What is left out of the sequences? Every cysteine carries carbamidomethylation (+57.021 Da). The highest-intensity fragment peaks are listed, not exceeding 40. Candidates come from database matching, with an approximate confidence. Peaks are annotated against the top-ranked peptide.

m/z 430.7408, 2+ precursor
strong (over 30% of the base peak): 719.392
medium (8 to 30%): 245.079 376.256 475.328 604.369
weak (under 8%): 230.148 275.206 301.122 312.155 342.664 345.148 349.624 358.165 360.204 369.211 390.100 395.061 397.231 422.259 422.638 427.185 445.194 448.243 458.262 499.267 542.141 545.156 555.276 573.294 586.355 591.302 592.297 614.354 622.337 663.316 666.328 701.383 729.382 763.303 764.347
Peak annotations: internal DE = 245.079, y2 = 275.206, a3 = 358.165, y6++ = 360.204, y3 = 376.256, internal DEVT = 445.194, internal EVTK = 458.262, y4 = 475.328, y5-H2O = 586.355, y5 = 604.369, y6-H2O = 701.383, y6 = 719.392
Peptide candidates:
* (ac)-VDEVTKK, probability 99%
PTMs: acetylation on the N-terminus; Theoretical neutral mass: 859.4651 Da; Share of listed intensity explained: 77%

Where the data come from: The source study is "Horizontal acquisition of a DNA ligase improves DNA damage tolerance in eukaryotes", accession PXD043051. Source species: Adineta vaga. The sample: material: whole animal soluble protein extract. Protein cleavage by trypsin. The spectra were recorded on timsTOF Pro.